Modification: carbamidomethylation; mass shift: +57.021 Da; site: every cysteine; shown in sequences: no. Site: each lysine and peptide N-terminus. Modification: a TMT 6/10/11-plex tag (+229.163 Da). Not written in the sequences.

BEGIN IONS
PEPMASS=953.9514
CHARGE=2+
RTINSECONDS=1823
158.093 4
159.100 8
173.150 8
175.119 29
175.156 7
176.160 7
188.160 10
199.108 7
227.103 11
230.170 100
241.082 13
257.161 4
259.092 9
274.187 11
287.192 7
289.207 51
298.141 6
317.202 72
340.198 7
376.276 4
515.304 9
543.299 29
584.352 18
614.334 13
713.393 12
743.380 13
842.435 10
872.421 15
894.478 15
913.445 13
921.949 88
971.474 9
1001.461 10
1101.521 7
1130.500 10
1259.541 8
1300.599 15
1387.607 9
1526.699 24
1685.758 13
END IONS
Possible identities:
* SPEAEEEEEQVM(+15.99)VR [99%]
Mods: oxidation on M12
Monoisotopic mass: 1905.8829 Da
Intensity explained: 85%
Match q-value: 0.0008
From protein: Nestin (Nes, Q6P5H2)
Position in protein: 963-976
Organism: Mus musculus
Precursor neutral mass: 1905.888 Da
Labelled peaks:
158.093	y1-NH3
175.119	y1
199.108	int. PE-CO
227.103	int. PE
230.170	cleaved tag
241.082	int. EE-H2O
257.161	y2-NH3
259.092	int. EE
274.187	y2
289.207	a1
298.141	int. PEA
317.202	b1
515.304	a3
543.299	b3
584.352	y5-CH4SO
614.334	b4
713.393	y6-CH4SO
743.380	b5
842.435	y7-CH4SO
872.421	b6
921.949	prec-CH4SO^2
971.474	y8-CH4SO
1001.461	b7
1130.500	b8
1259.541	b9
1300.599	y11-CH4SO
1387.607	b10
1526.699	y13-CH4SO

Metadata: Sample from Mus musculus. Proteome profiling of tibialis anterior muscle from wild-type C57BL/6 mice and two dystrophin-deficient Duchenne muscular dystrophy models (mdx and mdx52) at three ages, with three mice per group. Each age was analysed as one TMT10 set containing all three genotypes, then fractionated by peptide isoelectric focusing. Conditions of this sample: strain: C57BL/6 background; material: tibialis anterior muscle; health: mixed: healthy and Duchenne muscular dystrophy models; multiplexed genotypes: wild type, mdx, mdx52 (3 mice each); fraction: IEF fraction 13. Digested with trypsin. Instrument: Q Exactive (fragmentation by HCD).